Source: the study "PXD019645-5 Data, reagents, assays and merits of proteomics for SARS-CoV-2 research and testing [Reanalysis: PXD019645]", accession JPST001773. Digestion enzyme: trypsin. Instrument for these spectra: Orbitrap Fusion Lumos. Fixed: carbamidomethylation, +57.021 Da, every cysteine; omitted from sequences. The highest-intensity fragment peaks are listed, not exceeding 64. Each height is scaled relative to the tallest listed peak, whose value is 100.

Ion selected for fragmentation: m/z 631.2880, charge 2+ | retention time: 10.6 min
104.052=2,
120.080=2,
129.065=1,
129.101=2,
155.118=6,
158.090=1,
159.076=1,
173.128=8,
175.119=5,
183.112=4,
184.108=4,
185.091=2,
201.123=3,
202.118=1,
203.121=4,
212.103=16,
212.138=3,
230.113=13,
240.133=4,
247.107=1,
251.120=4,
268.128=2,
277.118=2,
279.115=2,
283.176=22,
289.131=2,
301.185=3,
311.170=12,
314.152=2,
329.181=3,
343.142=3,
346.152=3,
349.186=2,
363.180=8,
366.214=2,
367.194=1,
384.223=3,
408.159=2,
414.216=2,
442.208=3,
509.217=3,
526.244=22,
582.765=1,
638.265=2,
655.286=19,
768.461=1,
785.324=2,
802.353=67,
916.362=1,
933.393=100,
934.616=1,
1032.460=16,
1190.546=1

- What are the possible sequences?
  AGTVMFEYGMR (99%)

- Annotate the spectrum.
  - Imm-M, 104.052
- Imm-F, 120.080
- b2+, 129.065
- y1-NH3+, 158.090
- internal GT, 159.076
- internal TV-CO, 173.128
- y1+, 175.119
- internal TV-H2O, 183.112
- internal TV, 201.123
- a3+, 202.118
- b3-H2O+, 212.103
- b3+, 230.113
- internal MF-CO, 251.120
- internal FE, 277.118
- internal MF, 279.115
- y2-NH3+, 289.131
- a4+, 301.185
- b4-H2O+, 311.170
- b4+, 329.181
- y3-NH3+, 346.152
- y3+, 363.180
- internal MFE, 408.159
- b5-H2O+, 442.208
- y4-NH3+, 509.217
- y4+, 526.244
- y5-NH3+, 638.265
- y5+, 655.286
- y6-NH3+, 785.324
- y6+, 802.353
- y7-NH3+, 916.362
- y7+, 933.393
- y8+, 1032.460

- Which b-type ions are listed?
  b2, b3 and b4.

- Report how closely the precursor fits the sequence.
  Calculated m/z: 631.2888; error: -1.3 ppm.

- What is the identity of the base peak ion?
  The ion observed at m/z 933.393 is y7+. It represents the last 7 residues (MFEYGMR), charge 1+.

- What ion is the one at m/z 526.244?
  m/z 526.244 corresponds to y4+, i.e. the last 4 residues (YGMR), charge 1+.